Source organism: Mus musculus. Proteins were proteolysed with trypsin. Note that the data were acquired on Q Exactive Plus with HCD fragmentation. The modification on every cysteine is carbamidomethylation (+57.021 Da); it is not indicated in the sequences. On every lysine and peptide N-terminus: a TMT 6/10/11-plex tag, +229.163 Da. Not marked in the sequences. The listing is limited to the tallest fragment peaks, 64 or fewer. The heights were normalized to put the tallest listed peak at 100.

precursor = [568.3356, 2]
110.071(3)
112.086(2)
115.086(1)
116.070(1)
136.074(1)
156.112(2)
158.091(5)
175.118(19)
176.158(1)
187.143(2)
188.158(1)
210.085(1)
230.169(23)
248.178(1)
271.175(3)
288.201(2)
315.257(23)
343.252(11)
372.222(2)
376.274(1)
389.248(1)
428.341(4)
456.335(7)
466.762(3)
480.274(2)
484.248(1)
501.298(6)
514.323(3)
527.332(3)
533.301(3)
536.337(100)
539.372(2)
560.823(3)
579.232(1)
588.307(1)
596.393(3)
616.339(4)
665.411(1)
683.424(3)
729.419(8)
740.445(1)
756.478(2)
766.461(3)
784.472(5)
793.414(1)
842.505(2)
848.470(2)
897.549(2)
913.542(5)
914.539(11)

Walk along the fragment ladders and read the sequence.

Neutral precursor mass: 1134.657 Da, from m/z 568.3356 at charge 2+.

y series, reading in from the C-terminus, initial value water plus a proton (19.018):
y1 175.118: +156.100 = R
y2 288.201: +113.083 = L/I
y3 389.248: +101.047 = T
y5 533.301: +144.053 = a gap that could be G + S
y7 793.414: +260.113 = a gap that could be L/I + M(+15.99), or P + Y
What is left from the last y ion to MH+: 342.25 = L/I with the terminal +229.16

b series, read from the N-terminus, beginning at a proton (1.007):
b1 343.252: +342.245 = L/I with the terminal +229.16
b2 456.335: +113.083 = L/I
b 848.470: +392.135 = residues left unassigned
Step from the final b ion to the whole peptide (MH+ - H2O): 269.18 = a gap that could be L/I + R

The complement of y 533.301 lies 147.04 from b 456.335: M(+15.99)

So far the sequence reads LLM(ox)[144.053 Da]TLR, with masses in place of the unread parts. Mass does not tell L from I, so L stands for either.

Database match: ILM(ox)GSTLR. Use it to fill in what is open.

GS weighs 144.053, for the gap of 144.053.
Peptide mass: 1134.663 Da (calculated).

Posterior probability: 99%
Fragment assignments:
112.09: R-17 immonium
158.09: y1-17
175.12: y1
230.17: intact tag
271.18: y2-17
288.20: y2
315.26: a1
343.25: b1
372.22: y3-17
389.25: y3
428.34: a2
456.34: b2
533.30: y5
536.34: prec-64(2+)
539.37: b3-64
596.39: b4-64
616.34: y6-64
683.42: b5-64
729.42: y7-64
784.47: b6-64
793.41: y7
848.47: b6
897.55: b7-64